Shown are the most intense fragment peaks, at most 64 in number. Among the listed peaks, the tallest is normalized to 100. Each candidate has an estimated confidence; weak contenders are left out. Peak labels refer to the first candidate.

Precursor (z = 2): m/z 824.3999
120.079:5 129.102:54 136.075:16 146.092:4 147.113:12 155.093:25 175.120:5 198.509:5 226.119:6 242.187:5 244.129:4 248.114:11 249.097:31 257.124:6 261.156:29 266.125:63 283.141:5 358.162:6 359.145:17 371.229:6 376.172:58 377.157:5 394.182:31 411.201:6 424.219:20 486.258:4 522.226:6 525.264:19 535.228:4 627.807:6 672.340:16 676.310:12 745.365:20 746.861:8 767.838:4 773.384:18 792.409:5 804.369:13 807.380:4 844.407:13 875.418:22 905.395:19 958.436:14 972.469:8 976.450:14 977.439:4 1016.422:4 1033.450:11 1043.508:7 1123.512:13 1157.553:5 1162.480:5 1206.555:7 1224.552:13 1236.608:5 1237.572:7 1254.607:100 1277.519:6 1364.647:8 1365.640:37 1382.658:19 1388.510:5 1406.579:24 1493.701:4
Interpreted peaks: 147.113 (y(1)), 261.156 (y(2)), 424.219 (y(3)), 525.264 (y(4)), 672.340 (y(5)), 773.384 (y(6)), 844.407 (y(7)), 972.469 (y(8)), 1043.508 (y(9)), 1157.553 (y(10)), 1254.607 (y(11)), 627.807 (y(11) 2+), 1382.658 (y(12)), 266.125 (b(2)), 394.182 (b(3)), 676.310 (b(6)), 804.369 (b(7)), 875.418 (b(8)), 976.450 (b(9)), 1123.512 (b(10)), 1224.552 (b(11)), 129.102 (y(1)-H2O), 244.129 (y(2)-NH3), 1236.608 (y(11)-H2O), 1237.572 (y(11)-NH3), 1364.647 (y(12)-H2O), 1365.640 (y(12)-NH3), 1493.701 (y(13)-NH3), 746.861 (y(13)-H2O 2+), 248.114 (b(2)-H2O), 249.097 (b(2)-NH3), 376.172 (b(3)-H2O), 377.157 (b(3)-NH3), 958.436 (b(9)-H2O), 1206.555 (b(11)-H2O), 226.119 (internal-QP), 257.124 (internal-QQ), 283.141 (internal-PNA), 120.079 (immonium F), 136.075 (immonium Y)
Candidate sequences:
  HQQPNAQATFTYNK | very strong, 99%
Elemental formula: C72H106N22O23
Monoisotopic mass: 1646.7801 Da
Error: +3.1 ppm
Matched intensity: 78%
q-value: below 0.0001
Probable second peptide in the scan: LKEDEQC[Carbamidomethyl]PIC[Carbamidomethyl]AER [z=2] - 175.120 (y(1)), 242.187 (b(2)), 371.229 (b(3)), 535.228 (y(4)), 745.365 (y(6)), 905.395 (y(7)), 1033.450 (y(8)), 1277.519 (y(10))

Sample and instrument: Sample origin: Sordaria macrospora. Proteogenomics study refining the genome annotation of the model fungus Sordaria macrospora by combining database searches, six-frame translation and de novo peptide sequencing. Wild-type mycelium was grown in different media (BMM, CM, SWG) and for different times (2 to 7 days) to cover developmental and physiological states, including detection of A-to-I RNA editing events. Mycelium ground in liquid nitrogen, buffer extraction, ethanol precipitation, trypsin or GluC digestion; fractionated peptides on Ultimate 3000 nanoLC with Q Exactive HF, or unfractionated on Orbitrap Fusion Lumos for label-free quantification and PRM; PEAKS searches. Digest: trypsin.